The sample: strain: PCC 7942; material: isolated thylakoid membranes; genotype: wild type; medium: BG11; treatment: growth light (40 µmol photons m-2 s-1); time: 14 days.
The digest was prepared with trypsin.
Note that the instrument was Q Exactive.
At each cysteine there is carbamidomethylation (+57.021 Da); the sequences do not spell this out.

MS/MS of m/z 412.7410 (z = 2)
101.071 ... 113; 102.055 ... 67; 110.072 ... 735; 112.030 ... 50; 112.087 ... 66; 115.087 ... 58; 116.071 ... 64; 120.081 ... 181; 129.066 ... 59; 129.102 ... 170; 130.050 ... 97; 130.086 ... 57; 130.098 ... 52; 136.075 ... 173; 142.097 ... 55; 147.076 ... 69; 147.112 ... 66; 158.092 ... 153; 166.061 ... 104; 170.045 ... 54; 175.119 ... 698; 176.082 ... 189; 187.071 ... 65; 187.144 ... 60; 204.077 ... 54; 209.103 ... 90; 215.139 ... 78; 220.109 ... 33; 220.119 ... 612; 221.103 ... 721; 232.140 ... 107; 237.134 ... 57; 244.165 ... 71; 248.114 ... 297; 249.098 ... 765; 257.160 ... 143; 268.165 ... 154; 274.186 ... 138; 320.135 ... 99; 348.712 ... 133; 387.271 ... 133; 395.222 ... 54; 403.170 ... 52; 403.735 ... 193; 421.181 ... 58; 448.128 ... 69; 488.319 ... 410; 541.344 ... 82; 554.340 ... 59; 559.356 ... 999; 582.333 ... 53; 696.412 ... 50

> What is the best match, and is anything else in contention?
QHATLVR
Reliability: confident, 99%

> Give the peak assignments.
175.12 (y1 +R), 274.19 (y2 +V), 387.27 (y3 +L), 488.32 (y4 +T), 559.36 (y5 +A), 696.41 (y6 +H), 348.71 (y6++), 158.09 (y1-NH3), 257.16 (y2-NH3), 541.34 (y5-H2O), 248.11 (b2-H2O), 249.10 (b2-NH3), 320.14 (b3-NH3), 421.18 (b4-NH3), 101.07 (a1), 403.74 (precursor-H2O++), 187.14 (int(TL-CO)), 209.10 (int(HA)), 215.14 (int(TL)), 110.07 (imm H), 112.09 (imm R-NH3)

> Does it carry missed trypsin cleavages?
None present.

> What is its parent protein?
FHA domain containing protein (Synpcc7942_0565, Q31QS2), residues 129 to 135.

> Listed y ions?
y1, y2, y3, y4, y5 and y6.